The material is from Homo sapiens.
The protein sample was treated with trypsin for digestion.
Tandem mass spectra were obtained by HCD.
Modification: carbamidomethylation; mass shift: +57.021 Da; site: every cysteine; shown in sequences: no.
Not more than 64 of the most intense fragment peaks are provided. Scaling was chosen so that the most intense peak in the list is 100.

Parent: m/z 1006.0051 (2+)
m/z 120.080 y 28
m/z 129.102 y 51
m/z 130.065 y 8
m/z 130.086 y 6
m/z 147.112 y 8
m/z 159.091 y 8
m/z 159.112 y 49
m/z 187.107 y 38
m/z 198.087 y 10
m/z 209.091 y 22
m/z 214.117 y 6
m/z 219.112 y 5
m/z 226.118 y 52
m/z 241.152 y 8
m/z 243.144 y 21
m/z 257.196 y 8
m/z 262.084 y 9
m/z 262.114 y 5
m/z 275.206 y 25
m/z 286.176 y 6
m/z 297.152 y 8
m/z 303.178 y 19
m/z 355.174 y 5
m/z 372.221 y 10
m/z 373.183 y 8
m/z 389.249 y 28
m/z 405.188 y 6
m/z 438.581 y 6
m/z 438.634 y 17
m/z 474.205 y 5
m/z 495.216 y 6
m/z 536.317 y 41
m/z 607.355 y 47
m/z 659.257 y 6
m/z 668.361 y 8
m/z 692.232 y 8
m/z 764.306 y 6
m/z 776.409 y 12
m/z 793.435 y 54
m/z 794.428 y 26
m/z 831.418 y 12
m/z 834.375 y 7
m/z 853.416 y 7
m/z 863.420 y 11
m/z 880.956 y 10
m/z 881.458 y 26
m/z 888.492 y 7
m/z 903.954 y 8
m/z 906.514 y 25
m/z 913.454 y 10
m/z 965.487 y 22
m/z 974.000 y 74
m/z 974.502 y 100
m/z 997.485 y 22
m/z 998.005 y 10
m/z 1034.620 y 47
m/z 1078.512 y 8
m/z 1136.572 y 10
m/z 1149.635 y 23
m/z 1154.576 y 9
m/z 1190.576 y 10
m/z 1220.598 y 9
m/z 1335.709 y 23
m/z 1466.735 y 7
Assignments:
120.080  immonium F
129.102  y1-H2O
130.086  y1-NH3
147.112  y1
159.091  immonium W
159.112  a2
187.107  b2
214.117  int(VN)
219.112  int(AF)
243.144  int(NK)
257.196  y2-H2O
262.084  int(NM[Oxidation])
275.206  y2
286.176  b3
372.221  y3-NH3
389.249  y3
405.188  int(WAF)
536.317  y4
607.355  y5
668.361  y10²⁺
776.409  y6-NH3
793.435  y6
831.418  y13-CH4SO²⁺
863.420  y13²⁺
903.954  y14-H2O²⁺
906.514  y7
974.000  precursor-CH4SO²⁺
974.502  precursor-CH4SO²⁺ M+1
997.485  precursor-NH3²⁺
1034.620  y8
1149.635  y9
1154.576  b10-CH4SO
1335.709  y10
Assignment: SVVNM[Oxidation]EWDKIWAFNKK 0.99
Chemical formula: C93H139N23O25S
Theoretical neutral mass: 2010.0033 Da
Precursor mass error: -3.8 ppm
Matched intensity: 69%
Cleavages seen: 12 of 15
Protein match: Bifunctional glutamate/proline--tRNA ligase (EPRS1, P07814)
Protein positions: 483-498
Stretches of unproven order: S1-V2, N4-E6